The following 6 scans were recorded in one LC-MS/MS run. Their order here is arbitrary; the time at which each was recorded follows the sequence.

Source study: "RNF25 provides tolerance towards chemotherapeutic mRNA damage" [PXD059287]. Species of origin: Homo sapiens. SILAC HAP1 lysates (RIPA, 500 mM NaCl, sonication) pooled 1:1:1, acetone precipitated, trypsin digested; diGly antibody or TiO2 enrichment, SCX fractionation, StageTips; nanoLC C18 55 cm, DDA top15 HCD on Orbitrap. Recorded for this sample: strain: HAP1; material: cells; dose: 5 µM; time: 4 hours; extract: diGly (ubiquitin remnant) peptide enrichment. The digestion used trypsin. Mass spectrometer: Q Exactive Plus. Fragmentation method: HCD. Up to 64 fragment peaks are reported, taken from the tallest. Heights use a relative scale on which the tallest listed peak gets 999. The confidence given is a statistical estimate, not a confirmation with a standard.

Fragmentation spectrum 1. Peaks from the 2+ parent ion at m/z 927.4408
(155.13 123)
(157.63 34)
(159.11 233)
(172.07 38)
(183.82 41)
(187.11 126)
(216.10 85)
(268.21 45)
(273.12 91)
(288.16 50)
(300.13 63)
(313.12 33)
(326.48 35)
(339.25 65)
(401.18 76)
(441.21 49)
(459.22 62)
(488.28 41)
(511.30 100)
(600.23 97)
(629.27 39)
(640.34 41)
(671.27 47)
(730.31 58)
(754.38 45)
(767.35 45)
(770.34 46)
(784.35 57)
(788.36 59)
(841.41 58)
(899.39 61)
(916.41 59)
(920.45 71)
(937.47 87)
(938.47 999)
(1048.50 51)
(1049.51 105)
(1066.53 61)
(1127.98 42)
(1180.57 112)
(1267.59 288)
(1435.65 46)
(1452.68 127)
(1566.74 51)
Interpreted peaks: y9+ = 938.47 | a2+ = 159.11 | y14+ = 1452.68 | b2+ = 187.11 | y1+ = 155.13 | y11+ = 1180.57 | y10-NH3+ = 1049.51 | y5+ = 511.30 | PSNEGD internal = 600.23 | TNG internal = 273.12 | TN internal = 216.10 | TNGQ internal = 401.18 | y9-H2O+ = 920.45 | y3+ = 339.25 | NGQ internal = 300.13 | b5+ = 459.22 | b9-NH3+ = 899.39 | y10+ = 1066.53 | b8+ = 788.36 | b9+ = 916.41 | y8+ = 841.41 | y15+ = 1566.74 | b3+ = 288.16 | b5-H2O+ = 441.21 | y14-NH3+ = 1435.65 | b8-H2O+ = 770.34 | y7+ = 754.38 | y2+ = 268.21 | y6+ = 640.34 | NG internal = 172.07
ID: SVTNGQSNQPSNEGDAIK(+8), high
RT (min): 24.8

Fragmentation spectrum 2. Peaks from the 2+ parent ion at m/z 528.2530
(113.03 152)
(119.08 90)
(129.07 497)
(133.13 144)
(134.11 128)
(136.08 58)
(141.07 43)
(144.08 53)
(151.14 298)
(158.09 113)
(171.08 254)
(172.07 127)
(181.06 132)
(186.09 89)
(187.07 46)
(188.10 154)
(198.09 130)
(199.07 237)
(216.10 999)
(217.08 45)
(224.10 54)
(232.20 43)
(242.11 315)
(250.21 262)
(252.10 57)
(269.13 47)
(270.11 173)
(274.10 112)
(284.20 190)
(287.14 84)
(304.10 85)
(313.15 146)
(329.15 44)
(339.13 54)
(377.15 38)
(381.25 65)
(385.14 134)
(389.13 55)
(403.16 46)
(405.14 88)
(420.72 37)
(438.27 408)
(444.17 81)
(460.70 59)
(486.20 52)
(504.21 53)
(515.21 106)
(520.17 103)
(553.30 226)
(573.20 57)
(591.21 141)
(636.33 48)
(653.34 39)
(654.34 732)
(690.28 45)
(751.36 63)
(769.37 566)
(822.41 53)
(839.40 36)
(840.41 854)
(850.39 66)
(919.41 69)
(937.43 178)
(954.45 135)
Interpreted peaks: b2+ = 216.10 | y8+ = 840.41 | y6+ = 654.34 | y7+ = 769.37 | y4+ = 438.27 | y1+ = 151.14 | y2+ = 250.21 | b2-NH3+ = 199.07 | y5+ = 553.30 | y9-NH3+ = 937.43 | b3-NH3+ = 270.11 | a2+ = 188.10 | y1-H2O+ = 133.13 | y9+ = 954.45 | b4-NH3+ = 385.14 | b2-H2O+ = 198.09 | y1-NH3+ = 134.11 | NA-CO internal = 158.09 | TDG internal = 274.10 | NA internal = 186.09 | TDGM internal = 405.14 | DGM internal = 304.10 | b3+ = 287.14 | y3+ = 381.25 | y7-H2O+ = 751.36 | DTDG internal = 389.13 | y6-H2O+ = 636.33 | b3-H2O+ = 269.13 | AD internal = 187.07 | DT internal = 217.08 | y2-H2O+ = 232.20
ID: TNADTDGMVK(+4), high
RT (min): 21.8

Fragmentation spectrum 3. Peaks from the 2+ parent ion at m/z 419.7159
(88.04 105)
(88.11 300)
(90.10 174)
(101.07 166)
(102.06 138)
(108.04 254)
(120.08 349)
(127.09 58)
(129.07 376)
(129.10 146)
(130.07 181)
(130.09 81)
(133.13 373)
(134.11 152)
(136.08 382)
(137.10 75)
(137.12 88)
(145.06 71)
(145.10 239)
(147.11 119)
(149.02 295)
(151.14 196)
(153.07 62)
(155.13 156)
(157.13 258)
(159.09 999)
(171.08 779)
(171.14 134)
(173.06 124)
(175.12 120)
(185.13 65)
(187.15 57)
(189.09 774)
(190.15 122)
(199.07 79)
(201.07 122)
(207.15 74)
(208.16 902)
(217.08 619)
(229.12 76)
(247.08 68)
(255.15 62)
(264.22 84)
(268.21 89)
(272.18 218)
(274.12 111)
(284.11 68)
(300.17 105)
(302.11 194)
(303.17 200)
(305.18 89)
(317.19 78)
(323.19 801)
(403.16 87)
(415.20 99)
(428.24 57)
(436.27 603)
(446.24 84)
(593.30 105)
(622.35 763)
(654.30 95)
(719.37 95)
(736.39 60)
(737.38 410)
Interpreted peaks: immonium W = 159.09 | y2+ = 208.16 | y3+ = 323.19 | a2+ = 189.09 | y5+ = 622.35 | b2+ = 217.08 | y4+ = 436.27 | y6+ = 737.38 | y1-H2O+ = 133.13 | WL-CO internal = 272.18 | y5-NH3++ = 303.17 | y1+ = 151.14 | DW internal = 302.11 | y1-NH3+ = 134.11 | DG internal = 173.06 | y2-H2O+ = 190.15 | DW-CO internal = 274.12 | immonium D = 88.04 | WL internal = 300.17 | DWL internal = 415.20 | y6-H2O+ = 719.37 | y3-H2O+ = 305.18 | b3+ = 403.16 | b2-H2O+ = 199.07 | LD internal = 229.12 | DG-CO internal = 145.06
ID: TDWLDGK(+4), high
RT (min): 40.3

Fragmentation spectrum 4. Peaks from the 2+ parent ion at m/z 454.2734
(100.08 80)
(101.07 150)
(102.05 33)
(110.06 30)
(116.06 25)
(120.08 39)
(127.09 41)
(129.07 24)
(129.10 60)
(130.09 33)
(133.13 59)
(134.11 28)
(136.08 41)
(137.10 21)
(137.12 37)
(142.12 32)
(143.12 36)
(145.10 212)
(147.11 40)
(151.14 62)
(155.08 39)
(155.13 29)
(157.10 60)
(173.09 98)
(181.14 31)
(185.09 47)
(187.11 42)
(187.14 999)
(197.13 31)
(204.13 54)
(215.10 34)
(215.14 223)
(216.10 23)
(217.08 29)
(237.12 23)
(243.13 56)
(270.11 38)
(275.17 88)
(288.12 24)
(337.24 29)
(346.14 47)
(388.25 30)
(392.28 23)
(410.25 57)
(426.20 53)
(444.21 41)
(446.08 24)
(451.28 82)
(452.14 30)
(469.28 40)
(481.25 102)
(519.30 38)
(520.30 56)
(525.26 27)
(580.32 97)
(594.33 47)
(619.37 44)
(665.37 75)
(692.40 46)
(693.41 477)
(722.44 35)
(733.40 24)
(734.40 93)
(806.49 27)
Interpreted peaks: a2+ = 187.14 | y6+ = 693.41 | b2+ = 215.14 | y5+ = 580.32 | y4+ = 451.28 | y1+ = 151.14 | y1-H2O+ = 133.13 | LE internal = 243.13 | SV internal = 187.11 | LENS internal = 444.21 | immonium E = 102.05 | b2-H2O+ = 197.13 | y3+ = 337.24 | y1-NH3+ = 134.11 | y7+ = 806.49
ID: TILENSVK(+4), high
RT (min): 31.2

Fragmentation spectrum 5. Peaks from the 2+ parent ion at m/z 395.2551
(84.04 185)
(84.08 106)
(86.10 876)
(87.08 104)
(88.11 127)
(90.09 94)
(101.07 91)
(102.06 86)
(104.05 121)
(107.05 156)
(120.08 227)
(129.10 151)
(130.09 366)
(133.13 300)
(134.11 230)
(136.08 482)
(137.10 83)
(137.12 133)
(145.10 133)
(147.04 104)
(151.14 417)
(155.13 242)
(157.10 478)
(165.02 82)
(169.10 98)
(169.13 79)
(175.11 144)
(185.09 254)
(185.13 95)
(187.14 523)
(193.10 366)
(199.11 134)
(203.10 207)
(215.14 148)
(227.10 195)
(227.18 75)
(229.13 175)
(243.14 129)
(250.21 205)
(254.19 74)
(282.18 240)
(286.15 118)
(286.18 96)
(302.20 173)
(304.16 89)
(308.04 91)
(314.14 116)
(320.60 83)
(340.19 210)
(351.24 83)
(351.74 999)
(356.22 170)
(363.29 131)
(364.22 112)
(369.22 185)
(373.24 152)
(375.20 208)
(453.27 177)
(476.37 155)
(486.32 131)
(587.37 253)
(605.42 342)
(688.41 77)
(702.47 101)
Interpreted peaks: y6++ = 351.74 | immonium L/I = 86.10 | a2+ = 157.10 | y1+ = 151.14 | y5+ = 605.42 | y1-H2O+ = 133.13 | b2+ = 185.09 | y1-NH3+ = 134.11 | PEI internal = 340.19 | y2+ = 250.21 | immonium E-H2O = 84.04 | PEIL internal = 453.27 | EIL internal = 356.22 | y4+ = 476.37 | y3+ = 363.29 | a3+ = 286.15 | b3+ = 314.14 | y6+ = 702.47 | immonium E = 102.06
ID: SPEILVK(+4), high
RT (min): 35.9

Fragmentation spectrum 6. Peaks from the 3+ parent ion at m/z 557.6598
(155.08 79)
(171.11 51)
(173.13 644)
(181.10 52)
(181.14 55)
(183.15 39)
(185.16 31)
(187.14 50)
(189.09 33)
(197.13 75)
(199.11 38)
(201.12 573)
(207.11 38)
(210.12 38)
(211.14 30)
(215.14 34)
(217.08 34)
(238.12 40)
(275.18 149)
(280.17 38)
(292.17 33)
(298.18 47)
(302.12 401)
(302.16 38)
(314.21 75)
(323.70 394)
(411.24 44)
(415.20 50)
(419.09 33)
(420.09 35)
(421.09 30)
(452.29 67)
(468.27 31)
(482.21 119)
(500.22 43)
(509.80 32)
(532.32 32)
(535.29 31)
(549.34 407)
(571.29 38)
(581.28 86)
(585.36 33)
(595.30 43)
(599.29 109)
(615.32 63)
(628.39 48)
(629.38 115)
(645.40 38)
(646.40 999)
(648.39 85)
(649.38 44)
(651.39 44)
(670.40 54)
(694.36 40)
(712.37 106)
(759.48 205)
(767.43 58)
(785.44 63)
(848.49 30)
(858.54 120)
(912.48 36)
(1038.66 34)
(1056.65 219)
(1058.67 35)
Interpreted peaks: y6+ = 646.40 | a2+ = 173.13 | b2+ = 201.12 | y5+ = 549.34 | PGM(ox) internal = 302.12 | y6++ = 323.70 | y10+ = 1056.65 | y7+ = 759.48 | y5++ = 275.18 | y8+ = 858.54 | y6-NH3+ = 629.38 | PGM(ox)PTV internal = 599.29 | b7+ = 712.37 | PG internal = 155.08 | b3+ = 314.21 | LT-H2O internal = 197.13 | y4+ = 452.29 | b6+ = 615.32 | y1+ = 181.14 | PT-H2O internal = 181.10 | GL internal = 171.11 | IPGM(ox) internal = 415.20 | LT-CO internal = 187.14 | y6-H2O+ = 628.39 | PTV internal = 298.18 | PGM(ox)PT internal = 500.22 | b7-H2O+ = 694.36 | IP-CO internal = 183.15 | PTV-H2O internal = 280.17 | PT internal = 199.11 | b9+ = 912.48 | y10-H2O+ = 1038.66 | LT internal = 215.14 | y5-NH3+ = 532.32 | IP internal = 211.14 | b9-CH4SO+ = 848.49
ID: TVIPGM(ox)PTVIPPGLTR(+6), fairly high
RT (min): 62.9